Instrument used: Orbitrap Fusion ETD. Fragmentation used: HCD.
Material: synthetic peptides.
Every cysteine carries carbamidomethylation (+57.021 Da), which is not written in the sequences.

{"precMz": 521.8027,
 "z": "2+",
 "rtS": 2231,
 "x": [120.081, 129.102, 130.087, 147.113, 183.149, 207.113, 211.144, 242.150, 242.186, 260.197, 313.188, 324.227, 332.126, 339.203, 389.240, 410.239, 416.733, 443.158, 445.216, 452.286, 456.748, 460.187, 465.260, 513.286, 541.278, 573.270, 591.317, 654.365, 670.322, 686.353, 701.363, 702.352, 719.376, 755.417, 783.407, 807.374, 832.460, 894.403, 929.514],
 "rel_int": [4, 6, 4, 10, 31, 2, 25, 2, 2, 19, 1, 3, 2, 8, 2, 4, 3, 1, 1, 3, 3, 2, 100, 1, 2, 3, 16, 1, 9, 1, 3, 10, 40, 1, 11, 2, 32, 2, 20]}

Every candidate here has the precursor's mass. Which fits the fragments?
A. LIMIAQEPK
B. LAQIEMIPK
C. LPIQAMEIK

C, that is, LPIQAMEIK.

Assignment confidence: 99%
Interpreted peaks:
ion	m/z
y8++	465.260
y6+	719.376
y7+	832.460
a2+	183.149
b2+	211.144
y8+	929.514
y2+	260.197
y5+	591.317
b7+	783.407
y1+	147.113
y6-NH3+	702.352
int PIQAME	670.322
int PIQ	339.203
y1-H2O+	129.102
int PIQA	410.239
y1-NH3+	130.087
y8-NH3++	456.748
b4+	452.286
y6-H2O+	701.363
y7++	416.733
b3+	324.227
int QAME	460.187
int PIQAM	541.278
y2-H2O+	242.186
int IQ	242.150
int AME	332.126
y3+	389.240
int AMEI	445.216
a7+	755.417
parent-NH3++	513.286
b6+	654.365
int IQA	313.188